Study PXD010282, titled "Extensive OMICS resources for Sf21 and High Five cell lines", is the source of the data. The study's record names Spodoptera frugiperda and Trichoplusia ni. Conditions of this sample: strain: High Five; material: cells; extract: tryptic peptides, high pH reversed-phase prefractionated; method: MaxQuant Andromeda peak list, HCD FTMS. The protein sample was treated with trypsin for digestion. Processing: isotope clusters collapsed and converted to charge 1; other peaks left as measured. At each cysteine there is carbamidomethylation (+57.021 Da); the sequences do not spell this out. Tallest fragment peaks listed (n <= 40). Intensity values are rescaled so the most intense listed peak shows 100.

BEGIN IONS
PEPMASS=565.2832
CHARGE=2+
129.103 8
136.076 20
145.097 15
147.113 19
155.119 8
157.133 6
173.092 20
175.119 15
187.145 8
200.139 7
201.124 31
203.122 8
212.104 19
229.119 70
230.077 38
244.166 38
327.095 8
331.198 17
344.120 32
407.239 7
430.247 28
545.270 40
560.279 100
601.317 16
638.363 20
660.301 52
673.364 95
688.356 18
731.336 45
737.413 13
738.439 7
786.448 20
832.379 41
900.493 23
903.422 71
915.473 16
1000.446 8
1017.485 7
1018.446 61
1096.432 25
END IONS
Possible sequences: {"DNNLIGNVDR": 0.99}
Modified residues: none
Theoretical neutral mass: 1128.5523 Da
Intensity explained: 30%
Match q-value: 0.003
Measured neutral mass: 1128.552 Da
Residues the ladder does not order: D1-N2, G6-D9
Labelled peaks: 175.12: y1, 230.08: b2, 327.10: b3-NH3, 344.12: b3, 560.28: y5, 673.36: y6, 786.45: y7, 900.49: y8